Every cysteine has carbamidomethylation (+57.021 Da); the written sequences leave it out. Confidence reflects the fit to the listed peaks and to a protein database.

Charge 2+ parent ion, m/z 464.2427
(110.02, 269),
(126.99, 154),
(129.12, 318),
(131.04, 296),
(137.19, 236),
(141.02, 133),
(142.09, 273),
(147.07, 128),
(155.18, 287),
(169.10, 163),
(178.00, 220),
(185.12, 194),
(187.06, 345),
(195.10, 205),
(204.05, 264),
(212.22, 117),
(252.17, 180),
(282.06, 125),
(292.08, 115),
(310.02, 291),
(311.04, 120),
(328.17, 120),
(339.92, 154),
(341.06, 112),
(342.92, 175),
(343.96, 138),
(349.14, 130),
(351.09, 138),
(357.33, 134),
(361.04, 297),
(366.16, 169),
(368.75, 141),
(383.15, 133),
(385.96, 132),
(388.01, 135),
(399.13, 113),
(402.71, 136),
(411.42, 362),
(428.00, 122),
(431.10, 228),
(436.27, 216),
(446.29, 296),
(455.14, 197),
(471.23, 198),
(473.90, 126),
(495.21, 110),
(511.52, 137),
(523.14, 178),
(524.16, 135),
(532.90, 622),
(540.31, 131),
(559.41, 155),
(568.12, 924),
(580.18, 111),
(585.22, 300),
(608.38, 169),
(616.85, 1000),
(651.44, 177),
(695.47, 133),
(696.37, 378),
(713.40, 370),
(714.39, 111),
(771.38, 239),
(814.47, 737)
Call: ITQNNAMK(+8.01)
P(correct): 0.99
PTMs: a heavy SILAC label on K8; Molecular formula: C31[13C]6H66N10[15N]2O13S; Precursor error: -2.9 ppm; Matched intensity: 21%; Cleavages seen: 5 of 7; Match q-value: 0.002; Source protein: U1 small nuclear ribonucleoprotein A (SNRPA, P09012); Species: Homo sapiens; Neutral mass: 926.471 Da
Labelled peaks: y(1)-H2O = 137.19, y(1) = 155.18, a(2) = 187.06, y(3) or y(6) 2+ = 357.33, y(4) = 471.23, y(5) = 585.22, y(6)-NH3 = 696.37, y(6) = 713.40, y(6) isotope = 714.39, y(7) = 814.47

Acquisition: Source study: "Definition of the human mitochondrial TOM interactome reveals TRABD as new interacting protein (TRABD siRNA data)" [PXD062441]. This sample is of Homo sapiens origin. Recorded for this sample: strain: HEK293 Flp-In T-REx; material: whole cell lysate; medium: SILAC DMEM high glucose with 10% dialyzed FBS; time: 72 h after siRNA transfection; silac mix: TRABD siRNA versus non-targeting siRNA. The sample was digested using trypsin. Instrument = Orbitrap Ascend; fragmentation = HCD. Fragment masses are of low resolution, good to about 0.5 m/z.